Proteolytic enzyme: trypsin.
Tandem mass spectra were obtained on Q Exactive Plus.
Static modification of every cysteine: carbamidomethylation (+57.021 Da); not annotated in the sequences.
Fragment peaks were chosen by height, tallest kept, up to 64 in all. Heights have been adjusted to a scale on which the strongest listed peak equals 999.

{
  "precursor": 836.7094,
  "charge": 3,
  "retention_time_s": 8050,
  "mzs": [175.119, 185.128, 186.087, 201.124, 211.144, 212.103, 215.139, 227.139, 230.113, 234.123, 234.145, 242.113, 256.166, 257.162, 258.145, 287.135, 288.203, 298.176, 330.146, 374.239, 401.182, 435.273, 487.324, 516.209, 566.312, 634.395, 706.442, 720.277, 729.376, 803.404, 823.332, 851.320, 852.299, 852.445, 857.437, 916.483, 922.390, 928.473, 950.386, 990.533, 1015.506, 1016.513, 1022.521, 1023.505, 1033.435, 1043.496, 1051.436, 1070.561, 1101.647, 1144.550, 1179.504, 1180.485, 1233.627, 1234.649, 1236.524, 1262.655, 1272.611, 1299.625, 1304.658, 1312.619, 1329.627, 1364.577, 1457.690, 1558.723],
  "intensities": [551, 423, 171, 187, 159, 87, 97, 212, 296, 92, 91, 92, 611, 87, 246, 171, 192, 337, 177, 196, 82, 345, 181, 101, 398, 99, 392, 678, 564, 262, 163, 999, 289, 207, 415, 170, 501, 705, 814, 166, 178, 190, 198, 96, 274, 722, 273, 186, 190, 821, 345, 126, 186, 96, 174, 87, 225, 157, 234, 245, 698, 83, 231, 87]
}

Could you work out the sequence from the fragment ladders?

The precursor m/z of 836.7094 at charge 3+ translates to a neutral mass of 2507.106 Da.

y series read C-terminus first; origin at water plus a proton (19.018):
y1 175.119: +156.101 = R
y2 288.203: +113.084 = L/I
y3 435.273: +147.070 = F
y4 566.312: +131.039 = M
y5 729.376: +163.064 = Y
y6 857.437: +128.061 = Q
y7 928.473: +71.036 = A
y8 1043.496: +115.023 = D
y9 1144.550: +101.054 = T
y10 1272.611: +128.061 = Q
y11 1329.627: +57.016 = G
y12 1457.690: +128.063 = Q
y13 1558.723: +101.033 = T
Intact peptide (MH+) less the final y ion: 949.39 = residues left unassigned

The b-ion series, read from the N-terminus, with a start of 1.007 (one proton):
b 720.277: +719.270 = residues left unassigned
b 851.320: +131.043 = M
b 950.386: +99.066 = V
b 1051.436: +101.050 = T
b 1179.504: +128.068 = Q
b 1236.524: +57.020 = G
b 1364.577: +128.053 = Q

Combined: (719.270 Da)MVTQGQTDAQYMFLR. These steps give only the mass of each gap. L is written for L/I.

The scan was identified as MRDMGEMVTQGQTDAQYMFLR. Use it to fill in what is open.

719.270 = MRDMGE (calculated 719.273)
Its calculated mass is 2507.107 Da, and the precursor gives 2507.106.

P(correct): 0.99
Peak identities: b7 at 851.320, y9 at 1144.550, b8 at 950.386, y8 at 1043.496, y7 at 928.473, y11 at 1329.627, b6 at 720.277, y5 at 729.376, y1 at 175.119, a8 at 922.390, y6 at 857.437, y4 at 566.312, y3 at 435.273, b10 at 1179.504, internal TQ at 230.113, b9-18 at 1033.435, b9 at 1051.436, y11-17 at 1312.619, y12 at 1457.690, y10 at 1272.611, y2 at 288.203, internal VT at 201.124, b11 at 1236.524, internal QG at 186.087, internal TQG at 287.135, a7 at 823.332, b4-18 at 516.209, internal TQ-18 at 212.103, y13 at 1558.723, b12 at 1364.577